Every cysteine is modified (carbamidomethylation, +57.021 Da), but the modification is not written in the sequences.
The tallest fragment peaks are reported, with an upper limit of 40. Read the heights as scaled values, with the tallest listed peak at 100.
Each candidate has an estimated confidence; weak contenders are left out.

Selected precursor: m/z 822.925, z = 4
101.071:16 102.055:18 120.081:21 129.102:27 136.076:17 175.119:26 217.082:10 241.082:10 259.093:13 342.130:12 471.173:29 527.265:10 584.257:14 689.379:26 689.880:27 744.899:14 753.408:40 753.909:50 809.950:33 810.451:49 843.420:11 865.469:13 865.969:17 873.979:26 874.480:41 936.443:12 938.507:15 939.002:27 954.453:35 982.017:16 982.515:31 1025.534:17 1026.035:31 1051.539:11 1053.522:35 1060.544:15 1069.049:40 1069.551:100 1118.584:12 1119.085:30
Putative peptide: [Gln->pyro-Glu]-QTEELNKQVVSSSEQLQSYQAEIIELRR, firm
Bond coverage: 14 of 27
Precursor neutral mass: 3287.671 Da
Residues the ladder does not order: Q1-E3, N6-Q8, S18-R27
Explained peaks:
101.071 16 immonium Q
102.055 18 immonium E
120.081 21 n/a
129.102 27 n/a
136.076 17 immonium Y
175.119 26 y1
217.082 10 internal SE
241.082 10 internal EE-H2O
259.093 13 internal EE
342.130 12 b3
471.173 29 b4
527.265 10 b9^2
584.257 14 b5
689.379 26 y11^2
689.880 27 y11^2 isotope
744.899 14 y12-NH3^2
753.408 40 y12^2
753.909 50 y12^2 isotope
809.950 33 y13^2
810.451 49 y13^2 isotope
843.420 11 n/a
865.469 13 y14-NH3^2
865.969 17 y14-NH3^2 isotope
873.979 26 y14^2
874.480 41 y14^2 isotope
936.443 12 b8-H2O
938.507 15 y15^2
939.002 27 y15^2 isotope
954.453 35 b8
982.017 16 y16^2
982.515 31 y16^2 isotope
1025.534 17 y17^2
1026.035 31 y17^2 isotope
1051.539 11 n/a
1053.522 35 b9
1060.544 15 y18-NH3^2
1069.049 40 y18^2
1069.551 100 y18^2 isotope
1118.584 12 y19^2
1119.085 30 y19^2 isotope

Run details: The sample was prepared from Homo sapiens. Recorded for this sample: method: Q Exactive, nanoUPLC C18, data-dependent MS/MS; material: archaeological dental calculus; extract: FASP tryptic peptides. Peptides were fragmented with HCD.